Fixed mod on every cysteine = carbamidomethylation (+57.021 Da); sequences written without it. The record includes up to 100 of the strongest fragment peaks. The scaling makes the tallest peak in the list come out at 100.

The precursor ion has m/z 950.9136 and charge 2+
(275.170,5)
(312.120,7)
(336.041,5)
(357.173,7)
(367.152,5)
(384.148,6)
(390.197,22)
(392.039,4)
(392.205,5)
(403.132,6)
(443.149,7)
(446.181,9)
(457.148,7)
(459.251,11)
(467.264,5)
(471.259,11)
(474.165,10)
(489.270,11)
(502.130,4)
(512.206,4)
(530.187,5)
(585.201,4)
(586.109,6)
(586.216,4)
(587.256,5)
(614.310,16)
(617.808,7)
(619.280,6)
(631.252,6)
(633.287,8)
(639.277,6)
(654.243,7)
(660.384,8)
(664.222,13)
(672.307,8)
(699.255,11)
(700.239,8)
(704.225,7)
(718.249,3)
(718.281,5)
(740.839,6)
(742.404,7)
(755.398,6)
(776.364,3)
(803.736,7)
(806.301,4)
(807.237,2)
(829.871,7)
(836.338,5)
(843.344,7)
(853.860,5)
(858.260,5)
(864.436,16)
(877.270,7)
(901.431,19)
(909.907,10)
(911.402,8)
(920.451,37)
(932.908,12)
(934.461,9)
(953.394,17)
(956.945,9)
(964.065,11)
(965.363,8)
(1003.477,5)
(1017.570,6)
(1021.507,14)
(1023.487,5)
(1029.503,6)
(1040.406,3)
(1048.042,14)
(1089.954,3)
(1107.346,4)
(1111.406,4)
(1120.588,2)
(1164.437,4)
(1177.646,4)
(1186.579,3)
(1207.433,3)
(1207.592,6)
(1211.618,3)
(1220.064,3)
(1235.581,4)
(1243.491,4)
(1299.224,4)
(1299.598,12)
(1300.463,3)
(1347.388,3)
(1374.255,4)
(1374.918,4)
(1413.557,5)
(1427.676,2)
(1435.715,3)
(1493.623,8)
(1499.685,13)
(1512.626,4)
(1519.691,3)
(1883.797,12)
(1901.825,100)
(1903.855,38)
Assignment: GGCQAQDYTGGM(ox)GIVN(deam)GAK - 75%; or none of these - 25%
Observed mass: 1899.813 Da
Interpreted peaks: 275.170 (y(3) +GAK), 390.197 (y(4) +N(deam)), 489.270 (y(5) +V), 920.451 (y(10)), 1021.507 (y(11) +T), 1299.598 (y(13) +DY), 403.132 (b(4)), 742.404 (y(8)-CH4SO), 1003.477 (y(11)-H2O), 740.839 (y(15)-H2O^2+), 457.148 (b(5)-NH3), 585.201 (b(6)-NH3), 699.255 (b(7)-H2O), 700.239 (b(7)-NH3), 1493.623 (b(15)-H2O)

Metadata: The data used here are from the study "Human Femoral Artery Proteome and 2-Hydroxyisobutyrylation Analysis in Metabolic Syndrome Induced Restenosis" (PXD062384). The sample under study is from Homo sapiens. Protease used: trypsin. The peptides were measured on timsTOF Pro. Charge deconvolution was applied to those fragments whose charge was readable.